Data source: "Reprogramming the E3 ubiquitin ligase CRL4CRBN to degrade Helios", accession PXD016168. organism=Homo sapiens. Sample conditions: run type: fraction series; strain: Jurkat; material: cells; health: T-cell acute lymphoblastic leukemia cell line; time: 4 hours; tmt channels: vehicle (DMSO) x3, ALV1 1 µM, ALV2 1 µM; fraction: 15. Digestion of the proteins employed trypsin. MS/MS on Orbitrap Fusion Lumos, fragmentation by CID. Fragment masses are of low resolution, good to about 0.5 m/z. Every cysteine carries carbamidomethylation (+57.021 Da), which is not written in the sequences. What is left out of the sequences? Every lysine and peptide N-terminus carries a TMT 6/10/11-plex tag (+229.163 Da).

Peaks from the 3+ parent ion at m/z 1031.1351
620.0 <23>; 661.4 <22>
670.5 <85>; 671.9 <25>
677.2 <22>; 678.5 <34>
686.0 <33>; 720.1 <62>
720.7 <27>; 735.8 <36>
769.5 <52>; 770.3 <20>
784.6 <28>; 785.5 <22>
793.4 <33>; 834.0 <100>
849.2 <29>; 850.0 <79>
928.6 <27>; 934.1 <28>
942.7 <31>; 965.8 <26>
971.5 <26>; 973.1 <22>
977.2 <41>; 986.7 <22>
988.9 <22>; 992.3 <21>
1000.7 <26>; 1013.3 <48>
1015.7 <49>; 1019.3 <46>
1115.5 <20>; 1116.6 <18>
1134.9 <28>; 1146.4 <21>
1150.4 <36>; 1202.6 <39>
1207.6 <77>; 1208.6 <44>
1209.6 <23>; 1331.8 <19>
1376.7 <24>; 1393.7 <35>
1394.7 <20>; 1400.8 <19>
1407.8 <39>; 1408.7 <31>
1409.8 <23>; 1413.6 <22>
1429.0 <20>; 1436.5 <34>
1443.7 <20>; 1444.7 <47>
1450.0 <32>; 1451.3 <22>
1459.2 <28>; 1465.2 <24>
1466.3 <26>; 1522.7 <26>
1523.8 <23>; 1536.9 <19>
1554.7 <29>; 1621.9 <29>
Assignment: unassigned